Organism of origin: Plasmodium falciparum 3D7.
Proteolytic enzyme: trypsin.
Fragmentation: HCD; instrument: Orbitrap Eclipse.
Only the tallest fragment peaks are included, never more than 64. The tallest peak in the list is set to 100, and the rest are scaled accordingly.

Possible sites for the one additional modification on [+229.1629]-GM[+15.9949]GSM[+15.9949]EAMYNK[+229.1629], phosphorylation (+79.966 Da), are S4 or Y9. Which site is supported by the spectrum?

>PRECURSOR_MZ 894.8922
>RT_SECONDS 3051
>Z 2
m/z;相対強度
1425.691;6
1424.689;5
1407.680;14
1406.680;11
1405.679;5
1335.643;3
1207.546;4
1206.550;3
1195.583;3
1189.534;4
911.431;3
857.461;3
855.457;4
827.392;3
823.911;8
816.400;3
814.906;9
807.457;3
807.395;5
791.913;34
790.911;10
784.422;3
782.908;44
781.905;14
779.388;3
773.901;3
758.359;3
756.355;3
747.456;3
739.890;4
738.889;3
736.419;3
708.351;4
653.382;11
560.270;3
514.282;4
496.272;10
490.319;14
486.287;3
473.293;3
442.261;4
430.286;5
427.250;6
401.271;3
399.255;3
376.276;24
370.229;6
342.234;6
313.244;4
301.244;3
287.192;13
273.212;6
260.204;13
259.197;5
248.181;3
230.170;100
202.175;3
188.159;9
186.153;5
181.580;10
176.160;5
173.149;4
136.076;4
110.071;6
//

Ion evidence (y3 at 653.382, y4 at 784.422 and y5 at 855.457) fits S4, not Y9. The position is S4, as in [+229.1629]-GM[+15.9949]GS[+79.9663]M[+15.9949]EAMYNK[+229.1629].

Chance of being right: 0.99
Marked peaks:
136.08	imm. Y
230.17	intact tag
259.20	a1
287.19	b1
370.23	b2-CH4SO
376.28	y1
427.25	b3-CH4SO
473.29	y2-NH3
490.32	y2
560.27	b4-H3PO4
653.38	y3
784.42	y4
855.46	y5